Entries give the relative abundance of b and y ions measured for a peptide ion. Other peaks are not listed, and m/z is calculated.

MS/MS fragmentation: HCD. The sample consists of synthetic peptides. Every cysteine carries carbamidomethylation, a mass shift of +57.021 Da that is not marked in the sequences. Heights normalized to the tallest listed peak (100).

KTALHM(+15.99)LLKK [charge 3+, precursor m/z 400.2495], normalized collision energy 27
147.113 , 40 [y1];
230.150 , 2 [b2];
275.208 , 13 [y2];
276.169 , 13 [b5++];
324.709 , 4 [y5++];
349.686 , 8 [b6++];
388.292 , 12 [y3];
393.239 , 12 [y6++];
406.228 , 6 [b7++];
414.271 , 9 [b4];
449.781 , 10 [y7++];
462.770 , 4 [b8++];
485.299 , 31 [y8++];
501.376 , 12 [y4];
526.818 , 19 [b9++];
535.823 , 100 [y9++];
551.330 , 13 [b5];
648.411 , 19 [y5];
785.470 , 9 [y6];
924.534 , 10 [b8]

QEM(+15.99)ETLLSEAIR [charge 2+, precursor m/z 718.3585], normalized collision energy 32
175.119 , 27 [y1];
258.108 , 12 [b2];
288.203 , 5 [y2];
359.240 , 23 [y3];
405.144 , 4 [b3];
488.283 , 16 [y4];
575.315 , 81 [y5];
688.399 , 100 [y6];
801.483 , 72 [y7];
902.531 , 66 [y8];
1031.573 , 41 [y9];
1178.609 , 22 [y10]

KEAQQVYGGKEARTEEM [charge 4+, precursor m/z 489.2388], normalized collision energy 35
150.058 , 41 [y1];
229.124 , 15 [b4++];
258.145 , 6 [b2];
279.101 , 2 [y2];
293.153 , 17 [b5++];
329.182 , 15 [b3];
342.687 , 2 [b6++];
457.241 , 26 [b4];
481.241 , 2 [b9++];
482.588 , 1 [b13+++];
497.237 , 13 [y8++];
525.748 , 10 [y9++];
554.259 , 47 [y10++];
559.285 , 7 [b15+++];
585.299 , 45 [b5];
602.299 , 12 [b16+++];
609.284 , 1 [y16+++];
635.790 , 100 [y11++];
665.292 , 4 [y5];
684.367 , 10 [b6];
685.324 , 15 [y12++];
736.329 , 12 [y6];
749.354 , 1 [y13++];
813.383 , 1 [y14++];
865.372 , 17 [y7];
961.474 , 1 [b9];
993.467 , 3 [y8];
1050.488 , 2 [y9];
1107.510 , 6 [y10];
1270.573 , 1 [y11]

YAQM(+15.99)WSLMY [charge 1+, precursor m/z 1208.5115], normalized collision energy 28
235.108 , 21 [b2];
363.166 , 72 [b3];
510.202 , 100 [b4];
696.281 , 62 [b5];
783.313 , 59 [b6];
896.397 , 72 [b7];
1027.438 , 50 [b8]

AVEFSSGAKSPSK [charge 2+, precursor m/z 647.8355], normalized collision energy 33
147.113 , 13 [y1];
171.113 , 100 [b2];
234.145 , 9 [y2];
300.155 , 57 [b3];
331.198 , 33 [y3];
337.695 , 2 [y7++];
381.211 , 6 [y8++];
418.230 , 31 [y4];
424.727 , 13 [y9++];
447.224 , 6 [b4];
498.261 , 27 [y10++];
531.267 , 1 [b11++];
534.256 , 3 [b5];
546.325 , 11 [y5];
562.783 , 39 [y11++];
612.317 , 10 [y12++];
617.362 , 7 [y6];
621.288 , 1 [b6];
674.383 , 25 [y7];
678.309 , 1 [b7];
749.346 , 2 [b8];
761.415 , 37 [y8];
848.447 , 61 [y9];
877.441 , 1 [b9];
964.473 , 6 [b10];
995.516 , 39 [y10];
1061.526 , 1 [b11];
1124.558 , 31 [y11];
1148.558 , 2 [b12];
1223.627 , 1 [y12]

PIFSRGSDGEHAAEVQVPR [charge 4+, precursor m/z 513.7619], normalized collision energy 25
211.144 , 15 [b2];
272.172 , 7 [y2];
371.240 , 7 [y3];
395.188 , 19 [b11+++];
418.867 , 28 [b12+++];
442.546 , 26 [b13+++];
485.560 , 23 [b14+++];
499.299 , 18 [y4];
561.269 , 10 [b16+++];
568.296 , 10 [y10++];
592.278 , 15 [b11++];
596.807 , 8 [y11++];
614.634 , 100 [y17+++];
652.329 , 48 [y18+++];
663.315 , 10 [b13++];
727.410 , 17 [y6];
727.837 , 19 [b14++];
777.371 , 10 [b15++];
798.447 , 18 [y7]

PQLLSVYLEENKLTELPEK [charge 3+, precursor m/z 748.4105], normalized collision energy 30
147.113 , 17 [y1];
226.119 , 100 [b2];
276.155 , 4 [y2];
339.203 , 55 [b3];
373.208 , 75 [y3];
452.287 , 13 [b4];
486.292 , 21 [y4];
536.306 , 7 [y9++];
539.319 , 4 [b5];
600.827 , 4 [y10++];
615.335 , 8 [y5];
638.387 , 9 [b6];
665.348 , 5 [y11++];
716.383 , 22 [y6];
721.891 , 9 [y12++];
801.451 , 11 [b7];
803.422 , 23 [y13++];
829.467 , 23 [y7];
852.956 , 9 [y14++];
896.472 , 33 [y15++];
953.014 , 35 [y16++];
1009.556 , 47 [y17++];
1071.604 , 9 [y9];
1073.586 , 11 [y18++];
1172.620 , 5 [b10];
1200.647 , 7 [y10];
1329.690 , 14 [y11];
1442.774 , 8 [y12];
1605.837 , 6 [y13]

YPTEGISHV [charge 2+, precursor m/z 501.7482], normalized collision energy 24
118.086 , 1 [y1];
255.145 , 4 [y2];
261.123 , 16 [b2];
321.166 , 1 [y6++];
342.177 , 5 [y3];
362.171 , 5 [b3];
371.690 , 7 [y7++];
420.217 , 100 [y8++];
443.209 , 20 [b8++];
455.261 , 2 [y4];
491.214 , 5 [b4];
512.283 , 16 [y5];
548.235 , 1 [b5];
641.325 , 11 [y6];
661.319 , 2 [b6];
742.373 , 40 [y7];
748.351 , 3 [b7];
839.426 , 17 [y8];
885.410 , 2 [b8]

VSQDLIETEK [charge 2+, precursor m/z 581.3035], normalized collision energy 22
147.113 , 6 [y1];
187.108 , 44 [b2];
276.155 , 5 [y2];
315.166 , 6 [b3];
366.711 , 1 [y6++];
377.203 , 19 [y3];
430.193 , 14 [b4];
488.253 , 100 [y8++];
506.246 , 42 [y4];
531.769 , 56 [y9++];
543.277 , 16 [b5];
619.330 , 39 [y5];
656.361 , 8 [b6];
732.414 , 17 [y6];
785.404 , 4 [b7];
847.441 , 44 [y7];
886.452 , 1 [b8];
975.499 , 34 [y8];
1015.494 , 1 [b9];
1062.531 , 32 [y9]

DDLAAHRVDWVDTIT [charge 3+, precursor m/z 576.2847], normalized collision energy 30
120.066 , 84 [y1];
231.061 , 7 [b2];
233.150 , 5 [y2];
344.145 , 15 [b3];
390.193 , 1 [b7++];
415.182 , 10 [b4];
439.728 , 1 [b8++];
486.219 , 4 [b5];
497.241 , 25 [b9++];
590.281 , 34 [b10++];
623.278 , 4 [b6];
639.815 , 29 [b11++];
697.328 , 100 [b12++];
747.852 , 54 [b13++];
779.379 , 3 [b7];
804.394 , 2 [b14++];
878.448 , 4 [b8];
993.475 , 9 [b9];
1104.568 , 1 [y9];
1179.554 , 3 [b10];
1278.623 , 2 [b11];
1393.650 , 2 [b12];
1494.697 , 1 [b13]